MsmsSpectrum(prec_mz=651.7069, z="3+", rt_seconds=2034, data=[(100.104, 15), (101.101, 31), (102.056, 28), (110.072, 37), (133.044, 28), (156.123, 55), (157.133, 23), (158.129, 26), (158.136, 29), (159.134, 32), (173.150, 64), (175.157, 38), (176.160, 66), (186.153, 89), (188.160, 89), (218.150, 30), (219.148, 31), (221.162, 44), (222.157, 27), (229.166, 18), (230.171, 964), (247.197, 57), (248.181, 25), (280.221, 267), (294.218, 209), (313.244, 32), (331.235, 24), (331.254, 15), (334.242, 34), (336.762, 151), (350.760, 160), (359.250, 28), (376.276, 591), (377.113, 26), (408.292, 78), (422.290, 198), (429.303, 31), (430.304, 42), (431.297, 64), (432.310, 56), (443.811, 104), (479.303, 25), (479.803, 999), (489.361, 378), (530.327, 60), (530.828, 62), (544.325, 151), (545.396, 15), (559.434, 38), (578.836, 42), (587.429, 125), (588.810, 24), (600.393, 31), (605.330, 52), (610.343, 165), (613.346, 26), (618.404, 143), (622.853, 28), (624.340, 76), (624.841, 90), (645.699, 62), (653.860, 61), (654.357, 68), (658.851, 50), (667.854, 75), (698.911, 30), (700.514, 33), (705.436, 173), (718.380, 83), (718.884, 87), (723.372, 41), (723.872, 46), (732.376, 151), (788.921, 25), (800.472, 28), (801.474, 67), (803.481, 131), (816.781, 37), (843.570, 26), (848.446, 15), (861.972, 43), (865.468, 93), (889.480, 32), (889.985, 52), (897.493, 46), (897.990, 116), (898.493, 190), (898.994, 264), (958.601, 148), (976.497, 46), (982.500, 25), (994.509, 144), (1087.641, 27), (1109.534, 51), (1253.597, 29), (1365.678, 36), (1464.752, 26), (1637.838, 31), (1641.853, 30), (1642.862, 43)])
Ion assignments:
mz,ion
102.056,imm. E
110.072,imm. H
230.171,intact tag
294.218,b1++
350.760,b2++
359.250,y1-NH3
376.276,y1
479.803,b4++
544.325,b5++
559.434,a1
587.429,b1
645.699,precursor-H2O+++
700.514,b2
958.601,b4
1087.641,b5
1253.597,y8
Proposed sequence: (+229.16)-K(+229.16)LQ(+0.98)EEEHHSK(+229.16) - 0.55; or (+229.16)-K(+229.16)LEDEC(+57.02)TELK(+229.16) at M+1 - 0.10; or other - 0.35
The evidence is split between these peptides.

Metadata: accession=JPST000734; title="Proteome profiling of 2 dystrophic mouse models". Source species: Mus musculus. Sample details: strain: C57BL/6 background; material: tibialis anterior muscle; health: mixed: healthy and Duchenne muscular dystrophy models; time: 80 weeks of age; multiplexed genotypes: wild type, mdx, mdx52 (3 mice each); fraction: IEF fraction 67. Proteolytic enzyme: trypsin. For these measurements the instrument was Q Exactive and fragmentation was done by HCD.